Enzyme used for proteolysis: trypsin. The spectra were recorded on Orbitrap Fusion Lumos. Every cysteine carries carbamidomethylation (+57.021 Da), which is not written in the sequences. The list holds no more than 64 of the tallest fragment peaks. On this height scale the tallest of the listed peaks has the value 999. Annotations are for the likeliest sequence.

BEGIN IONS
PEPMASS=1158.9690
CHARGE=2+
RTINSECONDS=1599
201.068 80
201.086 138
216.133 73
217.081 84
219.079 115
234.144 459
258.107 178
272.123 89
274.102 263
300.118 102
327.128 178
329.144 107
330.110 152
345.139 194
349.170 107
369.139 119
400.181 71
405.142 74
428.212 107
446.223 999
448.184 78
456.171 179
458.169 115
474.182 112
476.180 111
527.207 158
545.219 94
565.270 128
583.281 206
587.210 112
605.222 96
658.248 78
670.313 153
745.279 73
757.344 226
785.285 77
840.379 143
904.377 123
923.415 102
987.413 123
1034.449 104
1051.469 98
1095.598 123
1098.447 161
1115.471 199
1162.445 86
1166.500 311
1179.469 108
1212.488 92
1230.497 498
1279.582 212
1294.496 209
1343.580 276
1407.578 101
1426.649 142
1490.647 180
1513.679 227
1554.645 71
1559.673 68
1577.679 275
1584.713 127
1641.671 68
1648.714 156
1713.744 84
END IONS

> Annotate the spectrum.
234.144  y2
349.170  y3
446.223  y4
583.281  y5
670.313  y6
757.344  y7
904.377  y8
1179.469  y10
1294.496  y11
1407.578  y12
1554.645  y13
1641.671  y14
219.079  b2
405.142  b4
476.180  b5
605.222  b6
216.133  y2-H2O
428.212  y4-H2O
565.270  y5-H2O
840.379  y8-CH4SO
987.413  y9-CH4SO
1115.471  y10-CH4SO
1162.445  y10-NH3
1230.497  y11-CH4SO
1343.580  y12-CH4SO
1490.647  y13-CH4SO
1577.679  y14-CH4SO
1648.714  y15-CH4SO
201.068  b2-H2O
330.110  b3-H2O
458.169  b5-H2O
587.210  b6-H2O
658.248  b7-H2O
745.279  b8-H2O
448.184  a5
201.086  AE internal
217.081  SE internal
258.107  EGA internal
272.123  AEA internal
274.102  SEG internal
300.118  PDS internal
329.144  GAEA internal
345.139  SEGA internal

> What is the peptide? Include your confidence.
- MSEGAEASFIDQM(+15.99)M(+15.99)SSHPDSK (confident, 99%)

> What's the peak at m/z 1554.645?
The peak at m/z 1554.645 is the ion y13, which here means the last 13 residues (FIDQMMSSHPDSK), charge 1+.